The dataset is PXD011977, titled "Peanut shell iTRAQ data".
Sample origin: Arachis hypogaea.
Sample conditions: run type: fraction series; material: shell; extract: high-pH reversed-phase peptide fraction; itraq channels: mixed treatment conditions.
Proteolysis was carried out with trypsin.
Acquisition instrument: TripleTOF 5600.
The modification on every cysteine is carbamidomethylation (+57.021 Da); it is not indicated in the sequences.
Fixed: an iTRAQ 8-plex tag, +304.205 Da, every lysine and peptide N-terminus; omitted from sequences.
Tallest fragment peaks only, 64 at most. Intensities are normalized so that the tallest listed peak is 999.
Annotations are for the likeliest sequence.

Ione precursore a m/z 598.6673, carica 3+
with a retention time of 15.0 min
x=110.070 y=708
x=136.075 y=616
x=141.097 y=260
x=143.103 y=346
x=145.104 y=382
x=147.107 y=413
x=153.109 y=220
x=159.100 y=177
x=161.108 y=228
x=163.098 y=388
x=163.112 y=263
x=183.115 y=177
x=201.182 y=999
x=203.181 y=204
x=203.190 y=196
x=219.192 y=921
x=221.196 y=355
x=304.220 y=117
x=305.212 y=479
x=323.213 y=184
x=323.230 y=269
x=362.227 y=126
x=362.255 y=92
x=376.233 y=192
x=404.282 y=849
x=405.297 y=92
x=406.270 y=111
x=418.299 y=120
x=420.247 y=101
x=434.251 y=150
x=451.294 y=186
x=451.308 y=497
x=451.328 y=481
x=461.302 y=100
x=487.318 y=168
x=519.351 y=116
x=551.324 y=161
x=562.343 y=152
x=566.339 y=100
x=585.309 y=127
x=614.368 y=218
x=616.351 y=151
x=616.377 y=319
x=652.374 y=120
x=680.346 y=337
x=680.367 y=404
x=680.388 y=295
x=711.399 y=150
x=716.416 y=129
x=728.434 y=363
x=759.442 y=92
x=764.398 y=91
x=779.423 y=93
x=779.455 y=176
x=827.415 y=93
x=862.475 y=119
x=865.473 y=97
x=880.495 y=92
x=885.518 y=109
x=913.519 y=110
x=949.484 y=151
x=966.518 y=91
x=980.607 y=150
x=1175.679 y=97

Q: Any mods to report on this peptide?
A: Yes: oxidation on M2.

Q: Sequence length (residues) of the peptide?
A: A total of 10 residues.

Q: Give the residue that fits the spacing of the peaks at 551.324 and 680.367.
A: The gap is 129.043, which matches glutamate (E), residue mass 129.043.

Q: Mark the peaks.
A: 451.328 y1, 728.434 y3, 404.282 b1, 551.324 b2, 680.367 b3, 880.495 b5, 711.399 y3-NH3, 862.475 b5-H2O, 652.374 a3, 136.075 Imm-Y

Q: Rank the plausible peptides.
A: VM(ox)EVTSVNYK (98%)

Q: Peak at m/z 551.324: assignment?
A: Ion: b2. m/z: 551.324. Corresponds to the first 2 residues (VM), charge 1+.

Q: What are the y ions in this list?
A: y1 and y3.